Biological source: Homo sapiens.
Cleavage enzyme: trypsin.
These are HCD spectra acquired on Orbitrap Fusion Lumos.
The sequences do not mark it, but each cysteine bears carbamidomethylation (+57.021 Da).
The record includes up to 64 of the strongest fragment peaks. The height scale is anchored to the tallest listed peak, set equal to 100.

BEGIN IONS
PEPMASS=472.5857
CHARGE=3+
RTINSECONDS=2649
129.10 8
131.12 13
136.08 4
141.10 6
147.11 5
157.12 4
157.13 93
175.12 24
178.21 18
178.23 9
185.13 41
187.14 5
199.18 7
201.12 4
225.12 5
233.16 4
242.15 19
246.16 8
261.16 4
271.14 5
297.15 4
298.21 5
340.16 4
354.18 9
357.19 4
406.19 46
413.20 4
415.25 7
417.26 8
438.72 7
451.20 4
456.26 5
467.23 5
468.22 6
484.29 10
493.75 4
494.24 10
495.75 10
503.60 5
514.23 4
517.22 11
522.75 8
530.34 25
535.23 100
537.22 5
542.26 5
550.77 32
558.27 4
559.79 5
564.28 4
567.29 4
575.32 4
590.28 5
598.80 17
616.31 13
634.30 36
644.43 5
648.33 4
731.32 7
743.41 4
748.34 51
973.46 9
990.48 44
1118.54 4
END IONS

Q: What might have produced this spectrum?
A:
- ALLQK[+114.0429]NVECAR 99%

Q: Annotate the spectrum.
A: a2 at 157.13, y1 at 175.12, b2 at 185.13, LQ internal at 242.15, y2 at 246.16, b3 at 298.21, K[+114.0429]N internal at 357.19, y3 at 406.19, K[+114.0429]NV internal at 456.26, LQK[+114.0429] internal at 484.29, y7 2+ at 495.75, y4-H2O at 517.22, y4 at 535.23, y8-H2O 2+ at 550.77, y9 2+ at 616.31, y5 at 634.30, y6-NH3 at 731.32, y6 at 748.34, y7-NH3 at 973.46, y7 at 990.48, y8 at 1118.54

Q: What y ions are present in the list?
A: y1, y2, y3, y4, y5, y6, y7, y8 and y9.

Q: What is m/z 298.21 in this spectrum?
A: The peak at m/z 298.21 is the ion b3, which here means the first 3 residues (ALL), charge 1+.

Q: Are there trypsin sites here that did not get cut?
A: None present.

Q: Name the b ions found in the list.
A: b2 and b3.